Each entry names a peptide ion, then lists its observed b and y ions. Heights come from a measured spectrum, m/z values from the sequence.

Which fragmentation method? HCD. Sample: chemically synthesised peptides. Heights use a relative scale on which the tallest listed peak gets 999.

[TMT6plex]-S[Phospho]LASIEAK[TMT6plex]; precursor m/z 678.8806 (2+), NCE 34
376.276 999 y1
397.169 220 b1
447.313 430 y2
576.355 390 y3
581.290 80 b3
689.440 200 y4
776.472 350 y5
847.509 290 y6
910.448 50 b6
960.593 180 y7

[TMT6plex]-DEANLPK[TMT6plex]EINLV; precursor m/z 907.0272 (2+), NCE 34
231.170 60 y2
345.197 549 b1
474.240 420 b2
545.277 230 b3
613.861 280 b7^2
659.320 689 b4
678.382 959 b8^2
734.924 410 b9^2
772.404 529 b5
791.946 999 b10^2
848.488 370 b11^2
869.457 20 b6
944.598 30 y6
1041.651 410 y7
1154.735 60 y8
1226.714 10 b7
1268.778 40 y9
1339.815 40 y10
1355.757 20 b8
1468.857 40 y11

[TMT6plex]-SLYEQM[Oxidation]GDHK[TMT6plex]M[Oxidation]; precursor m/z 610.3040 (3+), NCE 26
166.053 258 y1
330.689 934 y3^2
388.202 145 y4^2
416.713 387 y5^2
430.286 193 b2
490.231 258 y6^2
523.311 500 y2
554.260 322 y7^2
593.350 516 b3
653.800 789 b9^2
660.370 306 y3
722.392 999 b4
756.855 145 y10^2
832.418 516 y5
850.451 532 b5
1054.508 177 b7
1169.535 419 b8

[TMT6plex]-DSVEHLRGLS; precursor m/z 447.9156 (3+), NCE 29
106.050 357 y1
110.071 999 Imm-H
341.703 714 y6^2
345.197 571 b1
399.203 428 b5^2
406.225 143 y7^2
432.229 428 b2
499.275 214 y9^2
531.298 642 b3
545.341 785 y5
562.307 143 b8^2
618.849 357 b9^2
660.340 785 b4
682.399 428 y6
811.442 143 y7

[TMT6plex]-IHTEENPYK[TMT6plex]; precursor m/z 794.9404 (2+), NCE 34
343.254 999 b1
376.276 689 y1
480.313 549 b2
539.339 90 y2
581.361 150 b3
623.817 90 y8^2
636.392 809 y3
710.403 230 b4
750.435 320 y4
839.446 220 b5
879.477 220 y5
953.489 230 b6
1008.520 150 y6
1109.568 180 y7

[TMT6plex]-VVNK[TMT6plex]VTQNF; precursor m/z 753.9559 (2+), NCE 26
166.086 20 y1
280.129 80 y2
329.239 380 b1
408.188 50 y3
428.307 220 b2
450.308 220 b4^2
499.842 410 b5^2
509.235 60 y4
542.350 70 b3
550.366 360 b6^2
614.395 769 b7^2
671.416 999 b8^2
899.608 90 b4
965.562 80 y6
998.676 150 b5
1079.605 220 y7
1099.724 80 b6
1178.673 390 y8
1227.782 40 b7

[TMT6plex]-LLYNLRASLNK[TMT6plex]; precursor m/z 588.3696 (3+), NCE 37
343.254 666 b1
376.276 407 y1
456.338 592 b2
459.290 37 y6^2
490.319 888 y2
501.819 555 b6^2
515.832 148 y7^2
537.337 111 b7^2
572.854 111 y8^2
580.853 74 b8^2
603.403 407 y3
619.402 481 b3
637.395 37 b9^2
654.385 444 y9^2
690.435 555 y4
694.417 259 b10^2
710.927 999 y10^2
733.445 888 b4
761.472 851 y5
846.529 296 b5
1144.700 111 y8
1387.826 37 b10

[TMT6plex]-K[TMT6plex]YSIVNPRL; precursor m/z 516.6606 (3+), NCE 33
132.102 78 y1
288.203 13 y2
294.218 285 b1^2
375.749 182 b2^2
385.256 182 y3
419.265 428 b3^2
475.807 636 b4^2
499.299 104 y4
525.342 597 b5^2
582.363 999 b6^2
587.428 26 b1
598.367 208 y5
630.889 91 b7^2
711.451 117 y6
798.483 117 y7
961.547 117 y8